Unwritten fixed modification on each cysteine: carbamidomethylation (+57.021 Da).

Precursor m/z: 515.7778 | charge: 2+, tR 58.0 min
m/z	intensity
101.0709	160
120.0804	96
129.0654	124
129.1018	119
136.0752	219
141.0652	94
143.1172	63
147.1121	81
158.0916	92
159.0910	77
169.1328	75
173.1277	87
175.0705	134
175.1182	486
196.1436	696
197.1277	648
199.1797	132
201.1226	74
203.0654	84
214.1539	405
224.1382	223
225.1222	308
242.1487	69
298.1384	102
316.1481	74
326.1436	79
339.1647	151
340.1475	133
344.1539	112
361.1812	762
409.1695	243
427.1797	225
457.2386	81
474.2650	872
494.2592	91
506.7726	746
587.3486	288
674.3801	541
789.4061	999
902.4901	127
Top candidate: QLDSLLGER - 99%
PTMs: none | Calculated monoisotopic mass: 1029.5455 Da | Mass error: -4.3 ppm | Share of listed intensity explained: 72% | Species: Homo sapiens | Measured neutral mass: 1029.541 Da | Residues whose order the peaks leave open: G7-E8
Fragment ions: 101.07 a1; 158.09 y1-NH3; 173.13 int(SL-CO); 175.07 int(DS-CO); 175.12 y1; 201.12 int(SL); 203.07 int(DS); 214.15 a2; 224.14 b2-H2O; 225.12 b2-NH3; 242.15 b2; 298.14 int(LDS-H2O); 316.15 int(LDS); 339.16 b3-H2O; 340.15 b3-NH3; 344.15 y3-NH3; 361.18 y3; 427.18 b4-NH3; 457.24 y4-NH3; 474.27 y4; 506.77 precursor-H2O++; 587.35 y5; 674.38 y6; 789.41 y7; 902.49 y8

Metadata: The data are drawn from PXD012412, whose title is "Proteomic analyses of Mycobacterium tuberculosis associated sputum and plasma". The study covers Mycobacterium tuberculosis and Homo sapiens. Conditions of this sample: extract: FASP tryptic digest. The protease used was trypsin. Spectra were acquired by HCD fragmentation; the instrument was Q Exactive.